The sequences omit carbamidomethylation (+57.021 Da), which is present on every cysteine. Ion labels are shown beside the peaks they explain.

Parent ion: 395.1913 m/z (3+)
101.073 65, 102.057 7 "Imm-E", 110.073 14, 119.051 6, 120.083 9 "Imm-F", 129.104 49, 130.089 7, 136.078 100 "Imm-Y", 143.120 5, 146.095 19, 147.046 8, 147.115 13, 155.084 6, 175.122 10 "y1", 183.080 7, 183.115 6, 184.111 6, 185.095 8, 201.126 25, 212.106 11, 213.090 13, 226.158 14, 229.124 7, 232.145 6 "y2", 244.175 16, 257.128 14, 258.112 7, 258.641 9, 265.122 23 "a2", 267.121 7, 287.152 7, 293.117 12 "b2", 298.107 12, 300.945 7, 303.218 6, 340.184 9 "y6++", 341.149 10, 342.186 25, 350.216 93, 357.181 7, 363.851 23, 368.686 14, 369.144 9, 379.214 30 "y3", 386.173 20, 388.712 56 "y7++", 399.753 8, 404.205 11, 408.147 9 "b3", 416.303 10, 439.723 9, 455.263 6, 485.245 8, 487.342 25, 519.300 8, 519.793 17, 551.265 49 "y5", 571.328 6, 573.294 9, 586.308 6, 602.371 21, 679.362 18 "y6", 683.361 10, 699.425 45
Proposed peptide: YEDPKGDFGR [0.99]
Elemental formula: C52H74N14O18; Theoretical neutral mass: 1182.5306 Da; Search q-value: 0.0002; Residues the ladder does not order: Y1-E2, G6-D7

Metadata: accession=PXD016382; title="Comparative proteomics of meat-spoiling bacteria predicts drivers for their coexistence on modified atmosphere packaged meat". Conditions of this sample: material: bacterial cells; medium: meat simulation medium; time: exponential growth phase. The digestion used trypsin. Instrument = Q Exactive HF-X; fragmentation = HCD.